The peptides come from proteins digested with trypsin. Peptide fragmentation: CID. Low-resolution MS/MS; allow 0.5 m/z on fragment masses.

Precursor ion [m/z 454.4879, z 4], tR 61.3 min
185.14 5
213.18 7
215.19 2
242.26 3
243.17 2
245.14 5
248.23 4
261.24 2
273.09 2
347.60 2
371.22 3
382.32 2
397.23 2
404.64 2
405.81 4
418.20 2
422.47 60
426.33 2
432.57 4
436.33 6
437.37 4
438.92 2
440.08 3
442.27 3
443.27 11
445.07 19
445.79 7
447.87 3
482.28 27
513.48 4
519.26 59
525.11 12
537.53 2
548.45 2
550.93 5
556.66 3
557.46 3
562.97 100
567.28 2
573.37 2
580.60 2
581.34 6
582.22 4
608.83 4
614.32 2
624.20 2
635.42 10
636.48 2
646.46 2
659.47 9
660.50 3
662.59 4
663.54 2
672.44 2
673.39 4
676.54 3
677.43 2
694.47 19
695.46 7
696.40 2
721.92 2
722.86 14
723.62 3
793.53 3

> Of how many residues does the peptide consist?
The peptide is 16 residues long.

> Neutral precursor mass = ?
1813.922 Da, the result of (m/z minus 1.00728) times 4.

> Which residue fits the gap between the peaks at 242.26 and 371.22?
Difference 128.96, in line with glutamate (E) (residue mass 129.04).

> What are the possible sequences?
GALEVEATHINEEMK[Label:13C(6)15N(2)]K[Label:13C(6)15N(2)]
Reliability: secure, 99%

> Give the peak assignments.
242.26,b3
371.22,b4
422.47,y3
482.28,y12^3
562.97,y14^3
573.37,y9^2
608.83,y10^2
673.39,y11^2
722.86,y12^2

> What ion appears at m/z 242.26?
The ion observed at m/z 242.26 is b3. It represents the first 3 residues (GAL), charge 1+.

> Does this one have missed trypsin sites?
None were missed.

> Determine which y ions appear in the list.
y3, y9, y10, y11, y12 and y14.

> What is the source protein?
NADP-dependent malic enzyme, malate dehydrogenase (maeB, A0A0H3K8Z1), residues 327 to 342.